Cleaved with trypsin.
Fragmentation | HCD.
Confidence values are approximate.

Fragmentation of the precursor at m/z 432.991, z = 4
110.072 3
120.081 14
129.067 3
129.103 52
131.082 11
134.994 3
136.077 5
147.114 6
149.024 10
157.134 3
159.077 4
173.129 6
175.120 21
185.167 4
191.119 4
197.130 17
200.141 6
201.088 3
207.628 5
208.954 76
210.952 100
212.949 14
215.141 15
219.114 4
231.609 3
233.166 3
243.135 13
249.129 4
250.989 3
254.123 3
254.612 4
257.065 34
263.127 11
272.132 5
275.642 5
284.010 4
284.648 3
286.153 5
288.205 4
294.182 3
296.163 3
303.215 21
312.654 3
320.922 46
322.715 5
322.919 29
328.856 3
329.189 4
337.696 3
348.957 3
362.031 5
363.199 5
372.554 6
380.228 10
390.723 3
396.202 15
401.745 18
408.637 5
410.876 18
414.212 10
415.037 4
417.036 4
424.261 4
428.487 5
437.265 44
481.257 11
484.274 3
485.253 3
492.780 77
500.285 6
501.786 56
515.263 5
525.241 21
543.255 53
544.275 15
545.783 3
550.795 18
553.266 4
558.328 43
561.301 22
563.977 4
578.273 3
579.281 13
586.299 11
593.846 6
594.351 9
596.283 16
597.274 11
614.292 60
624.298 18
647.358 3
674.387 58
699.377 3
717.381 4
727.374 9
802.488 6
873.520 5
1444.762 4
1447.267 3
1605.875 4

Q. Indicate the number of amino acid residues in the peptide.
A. Residue count: 14.

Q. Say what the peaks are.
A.
175.120 y1 +R
303.215 y2 +K
561.301 y4 +EE
674.387 y5 +L
337.696 y5(2+)
802.488 y6 +K
401.745 y6(2+)
873.520 y7 +A
437.265 y7(2+)
501.786 y8(2+) +E
558.328 y9(2+) +L
372.554 y9(3+)
593.846 y10(2+) +A
286.153 b2 +ER
414.212 b3 +Q
543.255 b4 +E
272.132 b4(2+)
614.292 b5 +A
727.374 b6 +L
207.628 y3-H2O(2+)
544.275 y4-NH3
492.780 y8-H2O(2+)
396.202 b3-H2O
525.241 b4-H2O
263.127 b4-H2O(2+)
596.283 b5-H2O
515.263 a4
586.299 a5
428.487 prec-H2O(4+)
200.141 internal AK
201.088 internal EA
215.141 internal LE-CO
243.135 internal LE
485.253 internal RQEA

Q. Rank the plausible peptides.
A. ERQEALEAKLEEKR
Match confidence: firm
Alternatives: -